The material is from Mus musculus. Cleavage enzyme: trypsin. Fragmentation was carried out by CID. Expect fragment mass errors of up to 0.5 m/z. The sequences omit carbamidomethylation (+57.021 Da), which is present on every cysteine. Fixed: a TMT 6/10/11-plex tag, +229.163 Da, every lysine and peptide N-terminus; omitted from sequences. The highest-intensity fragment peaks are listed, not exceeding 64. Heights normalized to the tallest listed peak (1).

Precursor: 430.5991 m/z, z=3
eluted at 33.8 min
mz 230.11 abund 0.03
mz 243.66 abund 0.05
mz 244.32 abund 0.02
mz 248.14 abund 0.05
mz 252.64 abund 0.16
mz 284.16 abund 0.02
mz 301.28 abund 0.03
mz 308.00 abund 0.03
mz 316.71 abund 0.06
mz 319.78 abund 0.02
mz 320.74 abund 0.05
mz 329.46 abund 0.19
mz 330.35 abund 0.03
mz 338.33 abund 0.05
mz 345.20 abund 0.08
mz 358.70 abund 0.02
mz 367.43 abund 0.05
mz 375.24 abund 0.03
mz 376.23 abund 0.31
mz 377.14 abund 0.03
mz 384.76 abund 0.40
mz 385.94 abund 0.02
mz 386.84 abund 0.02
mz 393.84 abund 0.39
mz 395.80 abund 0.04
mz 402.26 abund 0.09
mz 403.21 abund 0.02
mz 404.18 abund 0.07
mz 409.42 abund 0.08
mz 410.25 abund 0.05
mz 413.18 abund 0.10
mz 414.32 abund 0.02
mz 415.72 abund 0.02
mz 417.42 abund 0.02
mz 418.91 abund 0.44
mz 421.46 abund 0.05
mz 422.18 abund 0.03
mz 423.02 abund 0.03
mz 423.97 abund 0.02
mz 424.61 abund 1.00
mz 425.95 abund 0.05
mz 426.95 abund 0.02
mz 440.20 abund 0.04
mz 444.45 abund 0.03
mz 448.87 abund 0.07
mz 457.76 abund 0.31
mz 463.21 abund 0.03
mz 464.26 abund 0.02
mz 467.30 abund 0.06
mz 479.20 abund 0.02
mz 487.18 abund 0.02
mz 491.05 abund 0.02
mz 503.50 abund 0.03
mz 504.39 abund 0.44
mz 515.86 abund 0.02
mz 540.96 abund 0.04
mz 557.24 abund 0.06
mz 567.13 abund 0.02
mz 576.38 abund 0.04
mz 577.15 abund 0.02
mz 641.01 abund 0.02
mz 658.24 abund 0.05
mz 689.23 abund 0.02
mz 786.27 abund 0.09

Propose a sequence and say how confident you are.
VIDTQQK
Est. probability: 0.98

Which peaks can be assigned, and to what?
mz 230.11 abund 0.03 none
mz 243.66 abund 0.05 none
mz 244.32 abund 0.02 none
mz 248.14 abund 0.05 none
mz 252.64 abund 0.16 y2^2
mz 284.16 abund 0.02 none
mz 301.28 abund 0.03 none
mz 308.00 abund 0.03 none
mz 316.71 abund 0.06 none
mz 319.78 abund 0.02 none
mz 320.74 abund 0.05 none
mz 329.46 abund 0.19 b4^2 or b1
mz 330.35 abund 0.03 none
mz 338.33 abund 0.05 none
mz 345.20 abund 0.08 none
mz 358.70 abund 0.02 none
mz 367.43 abund 0.05 none
mz 375.24 abund 0.03 none
mz 376.23 abund 0.31 y1
mz 377.14 abund 0.03 y1 M+1
mz 384.76 abund 0.40 b5-H2O^2
mz 385.94 abund 0.02 none
mz 386.84 abund 0.02 none
mz 393.84 abund 0.39 b5^2
mz 395.80 abund 0.04 none
mz 402.26 abund 0.09 none
mz 403.21 abund 0.02 none
mz 404.18 abund 0.07 none
mz 409.42 abund 0.08 none
mz 410.25 abund 0.05 none
mz 413.18 abund 0.10 none
mz 414.32 abund 0.02 none
mz 415.72 abund 0.02 none
mz 417.42 abund 0.02 none
mz 418.91 abund 0.44 none
mz 421.46 abund 0.05 none
mz 422.18 abund 0.03 none
mz 423.02 abund 0.03 none
mz 423.97 abund 0.02 none
mz 424.61 abund 1.00 none
mz 425.95 abund 0.05 none
mz 426.95 abund 0.02 none
mz 440.20 abund 0.04 none
mz 444.45 abund 0.03 none
mz 448.87 abund 0.07 none
mz 457.76 abund 0.31 b6^2
mz 463.21 abund 0.03 none
mz 464.26 abund 0.02 none
mz 467.30 abund 0.06 none
mz 479.20 abund 0.02 none
mz 487.18 abund 0.02 none
mz 491.05 abund 0.02 none
mz 503.50 abund 0.03 none
mz 504.39 abund 0.44 y2
mz 515.86 abund 0.02 none
mz 540.96 abund 0.04 none
mz 557.24 abund 0.06 b3
mz 567.13 abund 0.02 none
mz 576.38 abund 0.04 none
mz 577.15 abund 0.02 none
mz 641.01 abund 0.02 none
mz 658.24 abund 0.05 b4
mz 689.23 abund 0.02 none
mz 786.27 abund 0.09 b5

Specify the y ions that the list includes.
y1 and y2.

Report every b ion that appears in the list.
b3, b4, b5 and b6.

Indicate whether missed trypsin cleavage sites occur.
The peptide contains none.

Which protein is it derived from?
Prefoldin subunit 1 (Pfdn1, Q9CWM4), residues 20 to 26.